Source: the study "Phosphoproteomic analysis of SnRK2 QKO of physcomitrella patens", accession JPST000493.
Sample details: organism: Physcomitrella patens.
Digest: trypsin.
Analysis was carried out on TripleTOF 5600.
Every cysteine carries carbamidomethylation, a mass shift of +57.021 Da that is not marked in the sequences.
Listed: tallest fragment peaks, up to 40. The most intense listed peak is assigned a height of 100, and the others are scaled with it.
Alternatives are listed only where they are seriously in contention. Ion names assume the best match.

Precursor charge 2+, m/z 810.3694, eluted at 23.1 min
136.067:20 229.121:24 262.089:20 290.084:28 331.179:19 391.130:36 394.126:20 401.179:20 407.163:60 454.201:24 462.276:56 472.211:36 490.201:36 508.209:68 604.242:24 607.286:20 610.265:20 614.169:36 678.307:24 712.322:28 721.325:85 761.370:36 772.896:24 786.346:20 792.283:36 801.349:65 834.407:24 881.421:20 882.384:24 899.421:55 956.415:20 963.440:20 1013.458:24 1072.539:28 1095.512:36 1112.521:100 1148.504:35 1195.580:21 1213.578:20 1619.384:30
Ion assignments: 407.16 (y3) | 508.21 (y4) | 607.29 (y5) | 721.33 (y6) | 834.41 (y7) | 963.44 (y8) | 1148.50 (y10) | 401.18 (b4) | 472.21 (b5) | 786.35 (b8) | 899.42 (b9) | 1013.46 (b10) | 1112.52 (b11) | 1213.58 (b12) | 229.12 (y2-H2O) | 490.20 (y4-H2O) | 454.20 (b5-H2O) | 881.42 (b9-H2O) | 882.38 (b9-NH3) | 1095.51 (b11-NH3) | 1195.58 (b12-H2O) | 801.35 (parent-H2O²⁺) | 391.13 (internal TCE)
Plausible peptides:
1) GQNTAGQEINVTCEV | 99%
Modified residues: only the fixed ones; Calculated mass: 1618.7257 Da; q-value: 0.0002; Neutral mass: 1618.724 Da; Order taken from the database: G1-T4, G6-Q7, C13-V15